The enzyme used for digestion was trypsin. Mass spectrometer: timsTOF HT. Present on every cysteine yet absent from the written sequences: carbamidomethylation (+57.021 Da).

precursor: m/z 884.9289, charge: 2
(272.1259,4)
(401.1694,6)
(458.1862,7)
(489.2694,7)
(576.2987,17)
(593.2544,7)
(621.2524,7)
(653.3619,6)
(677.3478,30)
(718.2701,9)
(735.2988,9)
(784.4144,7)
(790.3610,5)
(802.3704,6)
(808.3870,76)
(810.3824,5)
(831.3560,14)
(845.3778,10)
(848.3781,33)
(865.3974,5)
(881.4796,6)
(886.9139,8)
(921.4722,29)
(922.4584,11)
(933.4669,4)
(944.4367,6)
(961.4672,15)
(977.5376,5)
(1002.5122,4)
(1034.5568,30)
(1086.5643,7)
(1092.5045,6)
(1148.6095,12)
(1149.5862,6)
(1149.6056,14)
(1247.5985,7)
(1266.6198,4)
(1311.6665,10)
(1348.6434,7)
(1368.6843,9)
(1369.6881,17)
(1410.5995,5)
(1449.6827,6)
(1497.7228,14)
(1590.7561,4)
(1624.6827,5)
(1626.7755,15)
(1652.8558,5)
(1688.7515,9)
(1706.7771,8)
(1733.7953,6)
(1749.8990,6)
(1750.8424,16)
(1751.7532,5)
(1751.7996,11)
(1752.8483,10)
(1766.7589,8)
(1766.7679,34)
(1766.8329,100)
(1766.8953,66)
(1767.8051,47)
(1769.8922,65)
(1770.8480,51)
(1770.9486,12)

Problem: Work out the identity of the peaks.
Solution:
y4: 489.2694
y5 +S: 576.2987
y6 +T: 677.3478
y7 +M: 808.3870
y8 +I: 921.4722
y9 +L: 1034.5568
y10 +N: 1148.6095
y11 +Y: 1311.6665
y12 +G: 1368.6843
y13 +E: 1497.7228
y14 +E: 1626.7755
b3 +AAE: 272.1259
b4 +E: 401.1694
b5 +G: 458.1862
b6 +Y: 621.2524
b7 +N: 735.2988
b8 +L: 848.3781
b9 +I: 961.4672
b10 +M: 1092.5045
b7-NH3: 718.2701
b8-NH3: 831.3560
b9-NH3: 944.4367
a6: 593.2544
a9: 933.4669
y10 isotope: 1149.6056

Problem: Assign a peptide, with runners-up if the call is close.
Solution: AAEEGYNLIMTSDNLK [0.99]

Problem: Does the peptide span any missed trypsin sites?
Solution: No site was missed.

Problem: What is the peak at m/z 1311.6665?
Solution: At m/z 1311.6665 the ion is y11, which denotes the last 11 residues (YNLIMTSDNLK), charge 1+.

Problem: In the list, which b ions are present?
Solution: b3, b4, b5, b6, b7, b8, b9 and b10.